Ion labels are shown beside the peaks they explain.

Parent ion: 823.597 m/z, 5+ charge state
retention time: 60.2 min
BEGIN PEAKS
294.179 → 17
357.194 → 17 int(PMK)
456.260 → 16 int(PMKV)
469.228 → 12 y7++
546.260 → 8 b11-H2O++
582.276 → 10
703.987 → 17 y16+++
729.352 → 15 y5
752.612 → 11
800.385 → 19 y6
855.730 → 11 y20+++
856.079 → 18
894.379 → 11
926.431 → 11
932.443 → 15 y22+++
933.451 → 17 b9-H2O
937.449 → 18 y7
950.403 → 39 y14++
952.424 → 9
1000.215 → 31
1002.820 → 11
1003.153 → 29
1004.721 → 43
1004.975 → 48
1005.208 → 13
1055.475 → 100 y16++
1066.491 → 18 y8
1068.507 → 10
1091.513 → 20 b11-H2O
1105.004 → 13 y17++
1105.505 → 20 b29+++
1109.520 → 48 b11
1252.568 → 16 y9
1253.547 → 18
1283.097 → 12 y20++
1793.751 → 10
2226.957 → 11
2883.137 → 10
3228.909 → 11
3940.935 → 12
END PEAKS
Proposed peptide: VGIEQTHDAGTPITEPMKVPLLC[Carbamidomethyl]C[Carbamidomethyl]DVWEHAYYLDR
Reliability: 90%
Molecular formula: C182H277N47O56S3
Monoisotopic mass: 4112.9434 Da
Backbone bonds with an ion: 11 of 34
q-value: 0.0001
Organism: Toxoplasma gondii
Order taken from the database: V1-T11, P12-I13, T14-E15, P16-K18, P20-L21, L22-V26, Y31-R35

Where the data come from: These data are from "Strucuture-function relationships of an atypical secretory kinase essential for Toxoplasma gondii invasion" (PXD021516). The sample was sourced from Toxoplasma gondii GT1. Toxoplasma gondii tachyzoites with the rhoptry kinase RON13 knocked down were compared with parental parasites. RON4 was immunoprecipitated and analysed by mass spectrometry to study the RON complex. The study aims to show how RON13 affects phosphorylation and invasion. enzyme=trypsin. Instrument: Q Exactive Plus.